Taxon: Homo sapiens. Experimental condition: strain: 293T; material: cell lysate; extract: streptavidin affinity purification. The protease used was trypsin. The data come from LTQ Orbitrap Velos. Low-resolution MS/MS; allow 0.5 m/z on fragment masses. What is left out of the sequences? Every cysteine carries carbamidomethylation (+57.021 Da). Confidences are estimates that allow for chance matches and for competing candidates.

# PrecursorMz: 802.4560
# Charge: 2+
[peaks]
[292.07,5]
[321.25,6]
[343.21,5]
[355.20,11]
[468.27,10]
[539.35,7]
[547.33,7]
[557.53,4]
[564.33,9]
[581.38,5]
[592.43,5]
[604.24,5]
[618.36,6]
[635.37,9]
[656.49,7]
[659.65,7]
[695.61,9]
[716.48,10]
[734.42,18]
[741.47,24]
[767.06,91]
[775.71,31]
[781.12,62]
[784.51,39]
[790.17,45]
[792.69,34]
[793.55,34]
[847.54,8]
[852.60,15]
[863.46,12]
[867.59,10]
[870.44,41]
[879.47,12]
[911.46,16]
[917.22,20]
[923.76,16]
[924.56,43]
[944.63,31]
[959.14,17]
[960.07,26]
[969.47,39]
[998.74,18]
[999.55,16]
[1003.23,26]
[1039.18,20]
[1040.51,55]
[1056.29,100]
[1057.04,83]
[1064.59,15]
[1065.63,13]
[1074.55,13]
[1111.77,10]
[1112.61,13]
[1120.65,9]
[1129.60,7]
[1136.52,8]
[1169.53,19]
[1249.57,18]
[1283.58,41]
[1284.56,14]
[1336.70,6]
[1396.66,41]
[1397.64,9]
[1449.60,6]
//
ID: AK[+8.0142]INEAVECLLSLK[+8.0142] - near certain
PTMs: a heavy SILAC label on K2 and a heavy SILAC label on K14; Monoisotopic mass: 1602.8986 Da; Bonds covered: 13 of 13; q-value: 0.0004; Protein match: Bifunctional glutamate/proline--tRNA ligase (EPRS1, P07814); Residues: 848-861; Neutral mass: 1602.897 Da; Residues the ladder does not order: none
Fragment assignments: 321.25 b3 | 355.20 y3 | 468.27 y4 | 547.33 b5-NH3 | 564.33 b5 or y5-NH3 | 581.38 y5 | 618.36 b6-NH3 | 635.37 b6 | 716.48 b7-H2O or b13-H2O++ | 734.42 b7 | 741.47 y6 | 767.06 y13++ | 863.46 b8 | 870.44 y7 | 969.47 y8 | 1040.51 y9 | 1136.52 b10 | 1169.53 y10 | 1249.57 b11 | 1283.58 y11 | 1284.56 y11 13C | 1336.70 b12 | 1396.66 y12 | 1397.64 y12 13C | 1449.60 b13